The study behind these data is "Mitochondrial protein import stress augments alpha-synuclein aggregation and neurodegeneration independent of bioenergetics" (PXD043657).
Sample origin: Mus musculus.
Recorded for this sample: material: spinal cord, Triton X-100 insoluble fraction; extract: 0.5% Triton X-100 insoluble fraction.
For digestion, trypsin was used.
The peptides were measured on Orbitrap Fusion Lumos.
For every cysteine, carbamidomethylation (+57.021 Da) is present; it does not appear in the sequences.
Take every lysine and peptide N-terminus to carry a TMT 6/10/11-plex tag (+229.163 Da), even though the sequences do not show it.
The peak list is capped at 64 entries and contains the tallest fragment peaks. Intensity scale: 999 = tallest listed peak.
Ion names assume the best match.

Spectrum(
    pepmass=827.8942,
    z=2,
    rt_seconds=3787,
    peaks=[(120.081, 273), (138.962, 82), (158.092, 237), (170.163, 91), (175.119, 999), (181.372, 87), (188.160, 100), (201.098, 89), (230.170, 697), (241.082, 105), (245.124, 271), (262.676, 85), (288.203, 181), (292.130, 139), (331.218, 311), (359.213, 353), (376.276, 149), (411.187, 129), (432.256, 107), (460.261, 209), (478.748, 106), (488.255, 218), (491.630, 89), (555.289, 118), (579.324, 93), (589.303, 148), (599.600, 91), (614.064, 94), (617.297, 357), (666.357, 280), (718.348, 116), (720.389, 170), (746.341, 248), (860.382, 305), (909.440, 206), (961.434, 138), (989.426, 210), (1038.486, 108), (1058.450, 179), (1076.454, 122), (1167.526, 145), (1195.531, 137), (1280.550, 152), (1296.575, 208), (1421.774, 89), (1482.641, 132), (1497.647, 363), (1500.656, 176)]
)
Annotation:
| m/z | ion |
|---|---|
| 120.081 | immonium F |
| 158.092 | y1-NH3 |
| 175.119 | y1 |
| 230.170 | cleaved tag |
| 245.124 | y2-NH3 |
| 292.130 | internal SFG |
| 331.218 | a1 |
| 359.213 | b1 |
| 432.256 | y4 |
| 460.261 | a2 |
| 488.255 | b2 |
| 579.324 | y5 |
| 589.303 | a3 |
| 617.297 | b3 |
| 666.357 | y6 |
| 718.348 | a4 |
| 746.341 | b4 |
| 860.382 | b5 |
| 909.440 | y8 |
| 961.434 | a6 |
| 989.426 | b6 |
| 1038.486 | y9 |
| 1058.450 | b7-H2O |
| 1076.454 | b7 |
| 1167.526 | y10 |
| 1280.550 | b9 |
| 1296.575 | y11 |
What it could be: {"EEEENESFGLSR": "99%"}
PTMs: only the fixed ones
Molecular formula: C66[13C]4H108N17[15N]O28
Bonds covered: 10 of 11
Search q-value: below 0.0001
From protein: Nexilin (Nexn, Q7TPW1)
Position in protein: 349-360
Taxon: Mus musculus
Observed mass: 1653.774 Da
Residues the ladder does not order: L10-S11